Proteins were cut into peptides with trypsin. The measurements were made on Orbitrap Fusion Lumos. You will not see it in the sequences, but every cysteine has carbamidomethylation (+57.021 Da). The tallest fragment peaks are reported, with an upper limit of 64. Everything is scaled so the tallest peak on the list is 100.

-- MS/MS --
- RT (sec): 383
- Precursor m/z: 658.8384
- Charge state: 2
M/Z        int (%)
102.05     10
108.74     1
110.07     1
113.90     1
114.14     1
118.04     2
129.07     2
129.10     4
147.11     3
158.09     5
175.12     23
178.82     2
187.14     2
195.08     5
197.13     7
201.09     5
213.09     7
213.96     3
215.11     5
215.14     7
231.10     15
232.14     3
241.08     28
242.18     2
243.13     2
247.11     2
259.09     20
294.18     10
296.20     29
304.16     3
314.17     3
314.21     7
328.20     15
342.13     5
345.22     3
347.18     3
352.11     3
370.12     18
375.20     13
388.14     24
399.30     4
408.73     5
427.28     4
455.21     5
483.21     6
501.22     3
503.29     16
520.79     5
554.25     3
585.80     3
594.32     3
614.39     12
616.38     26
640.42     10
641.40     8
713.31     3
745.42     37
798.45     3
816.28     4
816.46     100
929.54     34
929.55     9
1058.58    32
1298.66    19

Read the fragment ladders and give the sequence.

Precursor m/z 658.8384 at 2+ works out to 1315.662 Da neutral mass.

y series, C-terminal end first, starting from the mass of water plus a proton (19.018):
y1 175.12: +156.10 = R
y2 304.16: +129.04 = E
y3 375.20: +71.04 = A
y4 503.29: +128.09 = K
y5 616.38: +113.09 = L/I
y6 745.42: +129.04 = E
y7 816.46: +71.04 = A
y8 929.54: +113.08 = L/I
y9 1058.58: +129.04 = E
Step from the last y ion to MH+: 258.09 = perhaps E + E

Take a proton (1.007) as the start and read the b series from the N-terminus:
b2 259.09: +258.08 = perhaps E + E
b3 388.14: +129.05 = E
b4 501.22: +113.08 = L/I

From these steps alone: <gap 258.08>ELAELKAER. L is written for L/I.

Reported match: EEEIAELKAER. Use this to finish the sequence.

Gap 258.08 -> EE (258.085)
Calculated mass 1315.662 Da; observed 1315.662 Da.

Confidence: firm
Explained peaks:
- 102.05: a1
- 158.09: y1-NH3
- 175.12: y1
- 201.09: AE internal
- 215.14: EI-CO internal
- 231.10: a2
- 241.08: b2-H2O
- 242.18: LK internal
- 243.13: EI internal
- 259.09: b2
- 304.16: y2
- 314.17: EIA internal
- 370.12: b3-H2O
- 375.20: y3
- 388.14: b3
- 408.73: y7 2+
- 483.21: b4-H2O
- 501.22: b4
- 503.29: y4
- 520.79: y9-H2O 2+
- 554.25: b5-H2O
- 585.80: y10-NH3 2+
- 594.32: y10 2+
- 616.38: y5
- 745.42: y6
- 798.45: y7-H2O
- 816.46: y7
- 929.54: y8
- 1058.58: y9